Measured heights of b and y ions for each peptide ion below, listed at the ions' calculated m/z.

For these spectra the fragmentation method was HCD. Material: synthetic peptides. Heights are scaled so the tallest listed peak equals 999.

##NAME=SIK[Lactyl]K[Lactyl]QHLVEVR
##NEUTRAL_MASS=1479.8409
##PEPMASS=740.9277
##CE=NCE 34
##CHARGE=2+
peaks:
[175.119, 585] [y1]
[201.123, 185] [b2]
[274.187, 752] [y2]
[401.239, 645] [b3]
[403.230, 421] [y3]
[502.298, 374] [y4]
[540.812, 245] [y8 2+]
[601.356, 107] [b4]
[615.382, 530] [y5]
[640.870, 822] [y9 2+]
[697.412, 111] [y10 2+]
[752.441, 919] [y6]
[866.473, 167] [b6]
[880.500, 920] [y7]
[979.557, 197] [b7]
[1078.625, 137] [b8]
[1080.616, 999] [y8]
[1207.668, 234] [b9]
[1280.732, 488] [y9]

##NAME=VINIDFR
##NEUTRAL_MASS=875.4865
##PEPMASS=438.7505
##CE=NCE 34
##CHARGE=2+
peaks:
[175.119, 236] [y1]
[213.160, 142] [b2]
[322.187, 999] [y2]
[327.203, 36] [b3]
[437.214, 84] [y3]
[550.298, 81] [y4]
[664.341, 781] [y5]
[777.425, 138] [y6]

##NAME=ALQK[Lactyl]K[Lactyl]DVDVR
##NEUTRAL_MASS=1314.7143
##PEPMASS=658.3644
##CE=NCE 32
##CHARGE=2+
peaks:
[175.119, 364] [y1]
[185.128, 295] [b2]
[274.187, 999] [y2]
[313.187, 203] [b3]
[389.214, 188] [y3]
[488.283, 123] [y4]
[502.275, 92] [y7 2+]
[513.303, 168] [b4]
[566.304, 159] [y8 2+]
[571.309, 5] [b9 2+]
[603.310, 357] [y5]
[622.846, 10] [y9 2+]
[713.419, 28] [b5]
[803.426, 516] [y6]
[828.446, 22] [b6]
[927.515, 2] [b7]
[1003.542, 407] [y7]
[1042.542, 8] [b8]
[1131.600, 224] [y8]
[1141.610, 3] [b9]
[1244.684, 1] [y9]

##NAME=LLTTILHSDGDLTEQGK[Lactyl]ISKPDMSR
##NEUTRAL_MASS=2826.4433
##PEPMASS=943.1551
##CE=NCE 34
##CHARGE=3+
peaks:
[175.119, 707] [y1]
[227.175, 392] [b2]
[303.139, 132] [y5 2+]
[328.223, 92] [b3]
[393.191, 452] [y3]
[429.271, 149] [b4]
[605.271, 999] [y5]
[733.366, 170] [y6]
[792.498, 114] [b7]
[820.398, 899] [y7]
[917.454, 355] [y16 2+]
[933.482, 578] [y8]
[1087.013, 182] [y19 2+]
[1143.555, 231] [y20 2+]
[1166.605, 191] [b11]
[1190.620, 343] [y10]
[1318.678, 166] [y11]
[1447.721, 139] [y12]
[1833.901, 135] [y16]

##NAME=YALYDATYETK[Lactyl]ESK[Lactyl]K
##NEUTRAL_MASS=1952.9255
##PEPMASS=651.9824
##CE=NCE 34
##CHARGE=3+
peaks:
[147.113, 540] [y1]
[235.108, 843] [b2]
[347.229, 828] [y2]
[348.192, 237] [b3]
[382.213, 144] [y5 2+]
[432.737, 156] [y6 2+]
[434.261, 654] [y3]
[511.255, 54] [b4]
[563.304, 816] [y4]
[626.282, 103] [b5]
[697.319, 61] [b6]
[763.420, 659] [y5]
[798.367, 91] [b7]
[804.359, 46] [b13 2+]
[864.467, 999] [y6]
[993.510, 598] [y7]
[1090.473, 31] [b9]
[1156.573, 354] [y8]
[1257.621, 118] [y9]
[1328.658, 46] [y10]
[1443.685, 73] [y11]

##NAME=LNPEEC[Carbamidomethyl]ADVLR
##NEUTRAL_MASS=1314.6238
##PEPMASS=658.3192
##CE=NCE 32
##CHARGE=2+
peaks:
[175.119, 157] [y1]
[228.134, 311] [b2]
[288.203, 52] [y2]
[367.187, 13] [y6 2+]
[387.271, 125] [y3]
[502.298, 59] [y4]
[544.756, 999] [y9 2+]
[573.336, 113] [y5]
[601.777, 42] [y10 2+]
[733.366, 193] [y6]
[743.303, 4] [b6]
[862.409, 472] [y7]
[991.451, 210] [y8]
[1088.504, 642] [y9]
[1202.547, 11] [y10]

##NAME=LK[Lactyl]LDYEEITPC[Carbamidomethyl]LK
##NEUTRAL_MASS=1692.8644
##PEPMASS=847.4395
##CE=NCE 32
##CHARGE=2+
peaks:
[147.113, 278] [y1]
[260.197, 46] [y2]
[314.207, 999] [b2]
[427.292, 206] [b3]
[430.731, 52] [y7 2+]
[482.237, 127] [b7 2+]
[542.318, 86] [b4]
[589.303, 20] [b9 2+]
[618.328, 16] [y5]
[634.297, 25] [y10 2+]
[705.382, 8] [b5]
[731.412, 22] [y6]
[834.424, 56] [b6]
[963.467, 33] [b7]
[989.497, 7] [y8]
[1434.682, 19] [b11]

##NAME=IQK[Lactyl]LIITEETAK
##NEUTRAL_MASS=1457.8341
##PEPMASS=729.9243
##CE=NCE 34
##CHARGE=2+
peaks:
[147.113, 182] [y1]
[218.150, 94] [y2]
[242.150, 436] [b2]
[319.198, 174] [y3]
[442.266, 999] [b3]
[448.240, 193] [y4]
[555.350, 177] [b4]
[577.283, 202] [y5]
[668.434, 85] [b5]
[673.382, 23] [y11 2+]
[678.330, 612] [y6]
[791.415, 874] [y7]
[904.499, 919] [y8]
[1017.583, 893] [y9]
[1217.699, 975] [y10]

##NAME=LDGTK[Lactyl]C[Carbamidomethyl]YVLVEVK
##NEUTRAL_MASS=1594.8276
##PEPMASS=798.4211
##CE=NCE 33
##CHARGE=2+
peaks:
[147.113, 999] [y1]
[229.118, 871] [b2]
[246.181, 657] [y2]
[375.224, 429] [y3]
[455.702, 232] [b7 2+]
[474.292, 296] [y4]
[587.376, 485] [y5]
[686.445, 225] [y6]
[849.508, 613] [y7]

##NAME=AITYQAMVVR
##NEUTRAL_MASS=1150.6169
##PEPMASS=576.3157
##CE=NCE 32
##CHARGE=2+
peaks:
[175.119, 744] [y1]
[185.128, 682] [b2]
[274.187, 158] [y2]
[286.176, 358] [b3]
[288.170, 20] [y5 2+]
[352.200, 62] [y6 2+]
[373.256, 71] [y3]
[433.731, 27] [y7 2+]
[484.255, 33] [y8 2+]
[504.296, 243] [y4]
[575.333, 764] [y5]
[648.335, 39] [b6]
[703.392, 731] [y6]
[866.455, 513] [y7]
[967.503, 999] [y8]
[977.512, 30] [b9]